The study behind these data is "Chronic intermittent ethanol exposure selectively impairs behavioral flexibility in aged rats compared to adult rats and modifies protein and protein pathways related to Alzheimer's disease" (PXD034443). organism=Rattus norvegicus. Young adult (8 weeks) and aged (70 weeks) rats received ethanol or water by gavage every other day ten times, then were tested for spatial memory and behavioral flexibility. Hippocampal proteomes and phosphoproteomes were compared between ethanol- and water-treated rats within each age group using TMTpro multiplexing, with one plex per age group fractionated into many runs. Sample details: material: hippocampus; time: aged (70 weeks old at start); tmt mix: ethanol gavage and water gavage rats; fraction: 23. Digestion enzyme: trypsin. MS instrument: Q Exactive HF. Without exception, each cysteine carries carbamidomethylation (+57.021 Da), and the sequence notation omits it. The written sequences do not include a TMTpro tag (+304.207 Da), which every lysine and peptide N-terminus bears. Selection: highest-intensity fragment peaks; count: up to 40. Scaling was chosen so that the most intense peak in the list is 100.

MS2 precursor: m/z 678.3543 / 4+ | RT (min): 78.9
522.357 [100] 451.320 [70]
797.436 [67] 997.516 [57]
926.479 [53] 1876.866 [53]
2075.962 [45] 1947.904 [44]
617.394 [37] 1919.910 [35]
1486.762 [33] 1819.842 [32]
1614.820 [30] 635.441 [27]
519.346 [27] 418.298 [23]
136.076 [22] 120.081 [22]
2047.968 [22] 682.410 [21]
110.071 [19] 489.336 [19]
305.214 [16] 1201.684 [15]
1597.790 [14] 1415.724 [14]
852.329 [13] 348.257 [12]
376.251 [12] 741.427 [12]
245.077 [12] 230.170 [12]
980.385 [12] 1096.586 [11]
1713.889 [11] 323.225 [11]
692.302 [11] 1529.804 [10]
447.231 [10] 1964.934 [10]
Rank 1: LTYDEAVQACLNDGAQIAK plus a sodium ion in place of a proton (+21.982 Da), site not determined
Confidence in the match: 90%
Species: Rattus norvegicus | Observed mass: 2709.388 Da
Ion assignments: 136.076 (immonium Y), 245.077 (DE internal), 305.214 (tag ion), 418.298 (b1), 451.320 (y1), 519.346 (b2), 522.357 (y2), 635.441 (y3), 682.410 (b3), 797.436 (b4), 926.479 (b5), 997.516 (b6), 1096.586 (b7), 1415.724 (y10), 1486.762 (y11), 1597.790 (y12-NH3), 1614.820 (y12), 1713.889 (y13), 1819.842 (b13), 1876.866 (b14), 1919.910 (a15), 1947.904 (b15), 2047.968 (a16), 2075.962 (b16)